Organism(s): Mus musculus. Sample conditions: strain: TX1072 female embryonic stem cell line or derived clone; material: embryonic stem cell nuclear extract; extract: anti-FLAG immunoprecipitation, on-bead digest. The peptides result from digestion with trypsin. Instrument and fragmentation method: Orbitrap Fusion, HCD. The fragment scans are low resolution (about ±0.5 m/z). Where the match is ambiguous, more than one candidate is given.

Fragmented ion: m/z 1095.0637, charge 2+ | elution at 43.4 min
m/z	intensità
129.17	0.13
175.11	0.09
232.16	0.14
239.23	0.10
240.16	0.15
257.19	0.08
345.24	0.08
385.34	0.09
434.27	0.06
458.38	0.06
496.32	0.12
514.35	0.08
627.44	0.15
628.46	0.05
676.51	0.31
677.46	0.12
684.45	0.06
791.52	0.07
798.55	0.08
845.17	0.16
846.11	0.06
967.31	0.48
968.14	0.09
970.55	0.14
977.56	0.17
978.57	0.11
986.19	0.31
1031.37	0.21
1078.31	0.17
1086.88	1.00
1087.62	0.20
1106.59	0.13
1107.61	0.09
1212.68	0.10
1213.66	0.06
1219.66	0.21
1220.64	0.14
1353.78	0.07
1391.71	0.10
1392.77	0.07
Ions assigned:
m/z 175.11: y1
m/z 232.16: y2
m/z 239.23: b2-H2O
m/z 240.16: b2-NH3
m/z 257.19: b2
m/z 345.24: y3
m/z 385.34: b3
m/z 458.38: y4
m/z 496.32: b4-H2O
m/z 514.35: b4
m/z 627.44: b5
m/z 628.46: b5 13C
m/z 676.51: y6
m/z 677.46: y6 13C
m/z 684.45: b6
m/z 791.52: y7
m/z 798.55: b7
m/z 967.31: y18++
m/z 970.55: b9
m/z 977.56: y9
m/z 978.57: y9 13C
m/z 1031.37: y19++
m/z 1106.59: y10
m/z 1107.61: y10 13C
m/z 1212.68: b11
m/z 1213.66: b11 13C
m/z 1219.66: y11
m/z 1220.64: y11 13C
m/z 1391.71: y13
m/z 1392.77: y13 13C
Rank 1: KQKELGNGDIEGEDAFLLGR (0.99)
Molecular formula: C94H153N27O33; Theoretical neutral mass: 2188.1124 Da; Bond coverage: 16 of 19; From protein: Leucine zipper protein 1 (Luzp1, Q8R4U7); Organism: Mus musculus; Order not fixed by the main ion series: G8-D9, G12-E13, A15-F16